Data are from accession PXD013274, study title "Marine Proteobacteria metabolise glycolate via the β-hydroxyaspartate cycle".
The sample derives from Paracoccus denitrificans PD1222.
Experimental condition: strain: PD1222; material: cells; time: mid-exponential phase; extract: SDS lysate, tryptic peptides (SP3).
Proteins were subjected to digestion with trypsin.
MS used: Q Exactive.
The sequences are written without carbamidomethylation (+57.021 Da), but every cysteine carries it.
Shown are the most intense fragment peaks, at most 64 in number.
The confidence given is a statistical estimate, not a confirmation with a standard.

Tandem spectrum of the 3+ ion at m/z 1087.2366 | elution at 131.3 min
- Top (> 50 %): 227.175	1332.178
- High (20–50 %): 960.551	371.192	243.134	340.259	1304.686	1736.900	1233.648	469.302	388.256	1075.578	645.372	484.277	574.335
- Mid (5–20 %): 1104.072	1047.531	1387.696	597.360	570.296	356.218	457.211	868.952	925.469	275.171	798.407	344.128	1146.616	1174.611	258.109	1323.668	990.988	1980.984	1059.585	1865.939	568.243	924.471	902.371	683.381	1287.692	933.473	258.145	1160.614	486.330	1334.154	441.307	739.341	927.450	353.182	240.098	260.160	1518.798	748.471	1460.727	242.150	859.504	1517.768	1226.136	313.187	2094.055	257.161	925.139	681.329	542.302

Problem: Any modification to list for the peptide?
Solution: Modifications to report: none.

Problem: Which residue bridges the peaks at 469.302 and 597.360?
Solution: It works out to 128.058, which fits glutamine (Q) (residue mass 128.059).

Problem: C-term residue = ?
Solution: K, lysine.

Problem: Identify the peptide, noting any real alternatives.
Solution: LLLEQPDMLLLDEPTNHLDAETIAWLQK, probability 99%

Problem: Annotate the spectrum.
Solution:
m/z 227.18: b2
m/z 240.10: int. EQ-H2O
m/z 242.15: int. LQ
m/z 243.13: int. LE
m/z 257.16: y2-H2O
m/z 258.11: int. EQ
m/z 258.15: y2-NH3
m/z 275.17: y2
m/z 340.26: b3
m/z 344.13: int. PDM
m/z 353.18: int. LEQ-H2O
m/z 356.22: int. LLE
m/z 371.19: int. LEQ
m/z 388.26: y3
m/z 441.31: a4
m/z 457.21: int. PDML
m/z 469.30: b4
m/z 484.28: int. LLEQ
m/z 570.30: int. PDMLL
m/z 574.34: y4
m/z 597.36: b5
m/z 645.37: y5
m/z 683.38: int. PDMLLL
m/z 859.50: y7
m/z 868.95: y15^2
m/z 924.47: y16-H2O^2
m/z 933.47: y16^2
m/z 990.99: y17^2
m/z 1047.53: y18^2
m/z 1059.59: y9
m/z 1104.07: y19^2
m/z 1160.61: y20^2
m/z 1174.61: y10
m/z 1226.14: y21^2
m/z 1287.69: y11
m/z 1323.67: y23-NH3^2
m/z 1332.18: y23^2
m/z 1387.70: y24-NH3^2
m/z 1460.73: y25^2
m/z 1736.90: y15
m/z 1865.94: y16
m/z 1980.98: y17
m/z 2094.06: y18